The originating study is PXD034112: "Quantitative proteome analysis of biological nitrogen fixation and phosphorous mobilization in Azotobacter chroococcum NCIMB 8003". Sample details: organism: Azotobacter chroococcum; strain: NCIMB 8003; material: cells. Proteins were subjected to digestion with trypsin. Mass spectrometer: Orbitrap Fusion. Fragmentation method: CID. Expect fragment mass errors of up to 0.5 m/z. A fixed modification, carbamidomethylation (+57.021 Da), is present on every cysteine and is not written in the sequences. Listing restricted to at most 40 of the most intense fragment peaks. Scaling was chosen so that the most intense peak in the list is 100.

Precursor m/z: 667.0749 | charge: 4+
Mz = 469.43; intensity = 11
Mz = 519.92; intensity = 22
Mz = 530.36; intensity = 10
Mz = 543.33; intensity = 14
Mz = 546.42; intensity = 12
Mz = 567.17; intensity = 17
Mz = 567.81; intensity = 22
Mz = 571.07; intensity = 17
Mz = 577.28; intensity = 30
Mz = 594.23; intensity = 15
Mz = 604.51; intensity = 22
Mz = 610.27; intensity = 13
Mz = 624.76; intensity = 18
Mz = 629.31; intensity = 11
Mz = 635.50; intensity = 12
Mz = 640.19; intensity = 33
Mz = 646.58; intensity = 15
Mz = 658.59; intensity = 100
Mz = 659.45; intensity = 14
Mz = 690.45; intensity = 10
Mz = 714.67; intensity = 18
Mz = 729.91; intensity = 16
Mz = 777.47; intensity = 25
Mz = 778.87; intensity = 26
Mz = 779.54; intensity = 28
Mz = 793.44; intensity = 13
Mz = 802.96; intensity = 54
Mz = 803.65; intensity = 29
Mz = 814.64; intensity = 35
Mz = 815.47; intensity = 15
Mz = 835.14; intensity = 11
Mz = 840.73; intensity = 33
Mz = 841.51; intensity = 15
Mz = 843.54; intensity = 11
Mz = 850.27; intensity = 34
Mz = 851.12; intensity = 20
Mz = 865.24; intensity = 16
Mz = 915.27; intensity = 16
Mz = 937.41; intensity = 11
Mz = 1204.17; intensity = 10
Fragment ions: 530.36 -> y5, 690.45 -> y6, 777.47 -> y7, 937.41 -> y8, 469.43 -> y8 2+, 714.67 -> b12 2+, 778.87 -> b13 2+, 814.64 -> b14 2+, 865.24 -> b15 2+, 577.28 -> b15 3+, 802.96 -> b21 3+, 840.73 -> b22 3+, 519.92 -> y9 2+ or b13 3+
Peptide candidates:
* M(ox)KADIHPNYVEIEATCSCGNVIK (0.90)
Modified residues: oxidation on M1 | Theoretical neutral mass: 2664.2346 Da | Intensity explained: 35% | Bonds covered: 9 of 22 | Order taken from the database: M1-I12, G19-V21